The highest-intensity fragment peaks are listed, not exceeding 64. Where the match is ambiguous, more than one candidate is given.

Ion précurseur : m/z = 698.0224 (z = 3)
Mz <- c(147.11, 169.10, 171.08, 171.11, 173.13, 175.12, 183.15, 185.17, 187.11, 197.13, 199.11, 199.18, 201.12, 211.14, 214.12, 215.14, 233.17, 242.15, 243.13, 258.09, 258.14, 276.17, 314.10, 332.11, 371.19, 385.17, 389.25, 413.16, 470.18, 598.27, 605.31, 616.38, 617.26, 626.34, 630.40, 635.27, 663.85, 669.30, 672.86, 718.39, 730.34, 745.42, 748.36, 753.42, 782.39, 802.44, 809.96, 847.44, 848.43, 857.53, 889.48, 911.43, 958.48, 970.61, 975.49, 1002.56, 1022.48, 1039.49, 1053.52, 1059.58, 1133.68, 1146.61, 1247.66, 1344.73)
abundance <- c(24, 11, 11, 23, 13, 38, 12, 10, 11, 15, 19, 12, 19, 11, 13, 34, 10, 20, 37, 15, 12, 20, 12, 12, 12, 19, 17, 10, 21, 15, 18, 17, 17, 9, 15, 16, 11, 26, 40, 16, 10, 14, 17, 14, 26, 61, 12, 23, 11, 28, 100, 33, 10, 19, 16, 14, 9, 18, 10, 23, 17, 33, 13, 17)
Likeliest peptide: ESDVGFIPTSGLSGENLITR
Reliability: confident, 99%
Competing matches: none found
PTMs: none
Elemental formula: C90H146N24O33
Error: -1.5 ppm
Share of listed intensity explained: 53%
Cleavages seen: 14 of 19
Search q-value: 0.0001
Observed mass: 2091.045 Da
Marked peaks: 171.11: int. GL, 173.13: int. LS-CO, 175.12: y1, 183.15: int. IP-CO, 197.13: int. IT-H2O, 199.11: int. PT, 201.12: int. LS, 211.14: int. IP, 215.14: int. IT, 276.17: y2, 314.10: b3-H2O, 332.11: b3, 389.25: y3, 413.16: b4-H2O, 470.18: b5-H2O, 616.38: y5, 617.26: b6-H2O, 635.27: b6, 663.85: y13-H2O 2+, 672.86: y13 2+, 730.34: b7-H2O, 745.42: y6, 748.36: b7, 802.44: y7, 889.48: y8, 1002.56: y9, 1059.58: y10, 1146.61: y11, 1247.66: y12

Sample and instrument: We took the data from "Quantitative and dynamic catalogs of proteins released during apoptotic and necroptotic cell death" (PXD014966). The sample comes from Homo sapiens. Experimental condition: time: 7 h; method: label-free. Enzyme: trypsin. Fragmentation technique: HCD.